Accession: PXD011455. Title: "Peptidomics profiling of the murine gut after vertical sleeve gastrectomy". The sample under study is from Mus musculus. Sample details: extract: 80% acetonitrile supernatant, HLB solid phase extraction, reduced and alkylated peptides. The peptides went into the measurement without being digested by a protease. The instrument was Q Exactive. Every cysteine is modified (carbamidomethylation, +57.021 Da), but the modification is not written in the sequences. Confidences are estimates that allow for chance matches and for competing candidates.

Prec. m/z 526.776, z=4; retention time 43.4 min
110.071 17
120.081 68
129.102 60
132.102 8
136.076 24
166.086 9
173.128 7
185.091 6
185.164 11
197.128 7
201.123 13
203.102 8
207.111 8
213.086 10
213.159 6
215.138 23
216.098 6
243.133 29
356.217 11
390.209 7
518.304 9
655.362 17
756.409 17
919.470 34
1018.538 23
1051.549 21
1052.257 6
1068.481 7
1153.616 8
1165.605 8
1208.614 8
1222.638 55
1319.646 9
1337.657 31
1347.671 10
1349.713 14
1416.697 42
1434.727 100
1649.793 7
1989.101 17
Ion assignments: [(390.21, "y(3) +TNR"), (518.30, "y(4) +K"), (655.36, "y(5) +H"), (756.41, "y(6) +T"), (919.47, "y(7) +Y"), (1018.54, "y(8) +V"), (1165.61, "y(9) +F"), (1222.64, "y(10) +G"), (1337.66, "y(11) +D"), (1434.73, "y(12) +P"), (1649.79, "y(14) +TN"), (243.13, "b(2) +LE"), (356.22, "b(3) +I"), (1319.65, "y(11)-H2O"), (1416.70, "y(12)-H2O"), (215.14, "a(2)"), (173.13, "internal VT-CO"), (185.09, "internal PD-CO"), (185.16, "internal IV-CO"), (201.12, "internal VT"), (213.09, "internal PD"), (213.16, "internal IV"), (216.10, "internal TN"), (110.07, "immonium H"), (120.08, "immonium F"), (136.08, "immonium Y")]
Top hit: LEIVTNPDGFVYTHKTNR
Match probability: 99%
Modifications: none
Theoretical neutral mass: 2103.0749 Da
Intensity explained: 76%
Bond coverage: 13 of 17
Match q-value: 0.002
From protein: Carboxypeptidase A1 (Cpa1, Q7TPZ8)
Residues: 217-234
Protein's organism: Mus musculus
Observed mass: 2103.075 Da